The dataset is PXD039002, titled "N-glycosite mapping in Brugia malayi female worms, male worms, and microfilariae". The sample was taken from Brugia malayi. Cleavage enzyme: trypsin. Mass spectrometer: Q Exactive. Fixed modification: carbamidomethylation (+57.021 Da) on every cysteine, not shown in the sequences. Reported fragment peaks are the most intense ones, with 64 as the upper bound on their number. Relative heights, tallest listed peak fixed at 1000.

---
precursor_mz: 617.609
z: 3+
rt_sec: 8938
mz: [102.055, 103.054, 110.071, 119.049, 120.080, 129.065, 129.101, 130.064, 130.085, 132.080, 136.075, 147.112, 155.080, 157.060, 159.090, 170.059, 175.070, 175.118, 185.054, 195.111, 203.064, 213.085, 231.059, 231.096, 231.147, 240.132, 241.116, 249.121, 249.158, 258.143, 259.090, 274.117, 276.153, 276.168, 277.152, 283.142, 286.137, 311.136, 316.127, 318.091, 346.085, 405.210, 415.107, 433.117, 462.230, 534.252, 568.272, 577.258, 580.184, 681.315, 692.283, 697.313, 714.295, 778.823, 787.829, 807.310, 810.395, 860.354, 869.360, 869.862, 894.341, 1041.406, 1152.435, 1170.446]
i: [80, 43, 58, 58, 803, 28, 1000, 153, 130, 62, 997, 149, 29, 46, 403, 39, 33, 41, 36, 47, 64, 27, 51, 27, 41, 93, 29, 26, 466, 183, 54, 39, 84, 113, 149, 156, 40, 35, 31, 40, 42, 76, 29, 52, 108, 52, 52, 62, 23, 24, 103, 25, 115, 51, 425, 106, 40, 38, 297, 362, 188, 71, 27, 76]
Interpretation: IYFKEEFSDDDWEK - confident, 99%
Modified residues: none
Monoisotopic mass: 1849.8047 Da
Share of listed intensity explained: 88%
Backbone bonds with an ion: 12 of 13
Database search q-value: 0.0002
Organism: Brugia malayi
Observed mass: 1849.805 Da
Fragment matches: imm E (102.055) | imm F (120.080) | y1-H2O (129.101) | y1-NH3 (130.085) | imm Y (136.075) | y1 (147.112) | imm W (159.090) | int. SD-CO (175.070) | int. SD-H2O (185.054) | int. SD (203.064) | int. DD (231.059) | int. EE-CO (231.096) | a2 (249.158) | y2-H2O (258.143) | int. EE (259.090) | y2 (276.153) | int. FK (276.168) | b2 (277.152) | int. YF-CO (283.142) | int. YF (311.136) | int. WE (316.127) | int. SDD (318.091) | int. DDD (346.085) | int. FKE (405.210) | int. SDDD (433.117) | y3 (462.230) | int. FKEE (534.252) | int. YFKE (568.272) | y4 (577.258) | y5 (692.283) | y11++ (714.295) | y12-H2O++ (778.823) | y12++ (787.829) | y6 (807.310) | b6 (810.395) | y13-H2O++ (860.354) | y13++ (869.360) | y13++ isotope (869.862) | y7 (894.341) | y8 (1041.406) | y9-H2O (1152.435) | y9 (1170.446)